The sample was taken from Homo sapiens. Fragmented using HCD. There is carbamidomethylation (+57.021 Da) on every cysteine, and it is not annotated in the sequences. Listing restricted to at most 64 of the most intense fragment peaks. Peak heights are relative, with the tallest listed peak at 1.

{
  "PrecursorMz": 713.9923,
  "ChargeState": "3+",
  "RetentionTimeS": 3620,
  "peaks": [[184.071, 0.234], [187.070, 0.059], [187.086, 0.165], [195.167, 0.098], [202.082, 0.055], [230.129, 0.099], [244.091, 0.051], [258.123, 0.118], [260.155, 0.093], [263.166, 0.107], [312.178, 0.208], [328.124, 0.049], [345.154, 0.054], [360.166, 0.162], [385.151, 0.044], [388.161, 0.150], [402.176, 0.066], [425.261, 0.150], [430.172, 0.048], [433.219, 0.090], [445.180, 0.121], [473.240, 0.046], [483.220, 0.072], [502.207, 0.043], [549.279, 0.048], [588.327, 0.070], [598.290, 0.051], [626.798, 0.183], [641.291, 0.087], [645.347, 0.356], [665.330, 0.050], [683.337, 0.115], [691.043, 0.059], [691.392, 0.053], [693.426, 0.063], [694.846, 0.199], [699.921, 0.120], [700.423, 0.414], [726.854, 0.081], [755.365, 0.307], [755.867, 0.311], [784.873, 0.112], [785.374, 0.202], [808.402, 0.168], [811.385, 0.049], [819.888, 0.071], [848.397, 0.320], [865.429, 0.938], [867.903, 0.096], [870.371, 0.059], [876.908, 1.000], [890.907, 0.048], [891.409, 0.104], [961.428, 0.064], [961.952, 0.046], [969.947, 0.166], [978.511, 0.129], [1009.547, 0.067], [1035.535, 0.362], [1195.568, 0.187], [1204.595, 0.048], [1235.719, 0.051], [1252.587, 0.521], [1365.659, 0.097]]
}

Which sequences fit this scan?
[Carbamyl]-SAWGGEGSLGCGIGYGYLHR (prob. 99%)

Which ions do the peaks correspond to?
- y2, 312.178
- y3, 425.261
- y4, 588.327
- y5, 645.347
- y6, 808.402
- y7, 865.429
- y7++, 433.219
- y8, 978.511
- y9, 1035.535
- y10, 1195.568
- y10++, 598.290
- y11, 1252.587
- y11++, 626.798
- y12, 1365.659
- y12++, 683.337
- y13++, 726.854
- y14++, 755.365
- y15++, 819.888
- y16++, 848.397
- y17++, 876.908
- y18++, 969.947
- b2, 202.082
- b3, 388.161
- b4, 445.180
- b5, 502.207
- y17-H2O++, 867.903
- y18-NH3++, 961.428
- b2-H2O, 184.071
- b9-H2O, 870.371
- a3, 360.166
- int GE, 187.070
- int AW-CO, 230.129
- int GGE, 244.091
- int AW, 258.123
- int WGGE, 430.172
- y14++ isotope, 755.867

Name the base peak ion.
At m/z 876.908 the ion is y17++, which denotes the last 17 residues (GGEGSLGCGIGYGYLHR), charge 2+.

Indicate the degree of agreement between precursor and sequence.
Theoretical m/z = 713.9937, thus error = -1.9 ppm.

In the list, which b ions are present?
b2, b3, b4 and b5.

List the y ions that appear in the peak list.
y2, y3, y4, y5, y6, y7, y8, y9, y10, y11, y12, y13, y14, y15, y16, y17 and y18.